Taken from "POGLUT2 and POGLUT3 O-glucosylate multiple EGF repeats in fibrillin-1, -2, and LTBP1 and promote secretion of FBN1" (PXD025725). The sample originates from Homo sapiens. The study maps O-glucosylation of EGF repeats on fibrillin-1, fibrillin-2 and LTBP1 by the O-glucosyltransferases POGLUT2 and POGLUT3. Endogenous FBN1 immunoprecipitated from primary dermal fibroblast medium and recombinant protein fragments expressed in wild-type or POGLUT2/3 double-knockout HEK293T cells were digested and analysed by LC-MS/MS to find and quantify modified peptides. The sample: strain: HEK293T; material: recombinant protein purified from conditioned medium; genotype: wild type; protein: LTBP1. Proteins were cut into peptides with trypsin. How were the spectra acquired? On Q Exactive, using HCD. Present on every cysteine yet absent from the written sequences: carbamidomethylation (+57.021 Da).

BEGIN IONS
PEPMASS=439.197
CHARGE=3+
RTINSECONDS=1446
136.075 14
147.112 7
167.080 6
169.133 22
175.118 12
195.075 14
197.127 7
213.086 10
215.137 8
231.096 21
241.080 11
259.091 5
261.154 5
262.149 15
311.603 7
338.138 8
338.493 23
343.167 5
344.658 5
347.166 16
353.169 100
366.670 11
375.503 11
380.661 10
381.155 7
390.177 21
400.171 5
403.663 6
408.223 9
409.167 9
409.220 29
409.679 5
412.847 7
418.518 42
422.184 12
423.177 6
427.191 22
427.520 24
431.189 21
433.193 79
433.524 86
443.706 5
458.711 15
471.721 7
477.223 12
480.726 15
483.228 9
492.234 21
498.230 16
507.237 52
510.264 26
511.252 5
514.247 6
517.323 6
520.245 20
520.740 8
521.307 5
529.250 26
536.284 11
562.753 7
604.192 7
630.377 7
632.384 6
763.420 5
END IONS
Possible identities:
1. EEPVEALTFSR with a calcium ion in place of two protons (+37.947 Da); the site is not settled (prob. 90%)
Annotated peaks: 175.118 [y(1)], 262.149 [y(2)], 409.220 [y(3)], 510.264 [y(4)], 431.189 [y(7)++], 480.726 [y(8)++], 529.250 [y(9)++], 353.169 [y(9)+++], 259.091 [b(2)], 422.184 [y(7)-H2O++], 471.721 [y(8)-H2O++], 520.245 [y(9)-H2O++], 520.740 [y(9)-NH3++], 241.080 [b(2)-H2O], 604.192 [b(5)-H2O], 231.096 [a(2)], 433.193 [parent-H2O+++], 433.524 [parent-NH3+++]